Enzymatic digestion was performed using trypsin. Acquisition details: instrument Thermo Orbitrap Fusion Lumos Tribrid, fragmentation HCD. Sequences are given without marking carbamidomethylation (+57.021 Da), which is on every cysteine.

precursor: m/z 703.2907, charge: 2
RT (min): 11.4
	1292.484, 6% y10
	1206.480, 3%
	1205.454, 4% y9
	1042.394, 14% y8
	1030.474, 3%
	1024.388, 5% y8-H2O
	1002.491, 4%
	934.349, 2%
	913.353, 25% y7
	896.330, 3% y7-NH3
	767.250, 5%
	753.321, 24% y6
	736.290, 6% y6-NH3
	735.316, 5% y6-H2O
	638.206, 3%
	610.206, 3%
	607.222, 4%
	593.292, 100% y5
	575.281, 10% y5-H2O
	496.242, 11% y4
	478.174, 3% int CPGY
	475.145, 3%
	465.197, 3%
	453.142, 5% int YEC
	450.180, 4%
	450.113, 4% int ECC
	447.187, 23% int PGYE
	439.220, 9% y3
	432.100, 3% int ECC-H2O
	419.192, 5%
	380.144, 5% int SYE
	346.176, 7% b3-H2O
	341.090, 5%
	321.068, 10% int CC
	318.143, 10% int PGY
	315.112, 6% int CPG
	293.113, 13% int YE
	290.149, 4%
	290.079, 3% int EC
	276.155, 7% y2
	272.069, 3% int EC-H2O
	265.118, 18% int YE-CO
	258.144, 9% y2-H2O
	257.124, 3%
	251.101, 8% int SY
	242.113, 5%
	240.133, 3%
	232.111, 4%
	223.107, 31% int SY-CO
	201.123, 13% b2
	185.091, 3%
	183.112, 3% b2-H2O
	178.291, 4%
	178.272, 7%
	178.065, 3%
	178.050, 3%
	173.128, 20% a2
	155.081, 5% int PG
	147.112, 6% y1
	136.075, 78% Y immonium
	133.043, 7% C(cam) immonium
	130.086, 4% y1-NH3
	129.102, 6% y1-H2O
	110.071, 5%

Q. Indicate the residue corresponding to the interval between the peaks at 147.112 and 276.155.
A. The gap is 129.043, which matches glutamate (E), residue mass 129.043.

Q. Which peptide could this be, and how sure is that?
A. ISYECCPGYEK
P(correct): 0.99
Runners-up: -

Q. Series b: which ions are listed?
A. b2.

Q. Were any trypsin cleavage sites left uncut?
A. No missed cleavages.

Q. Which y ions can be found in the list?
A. y1, y2, y3, y4, y5, y6, y7, y8, y9 and y10.

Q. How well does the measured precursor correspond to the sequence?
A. Calculated m/z 703.2918 implies an error of -1.5 ppm.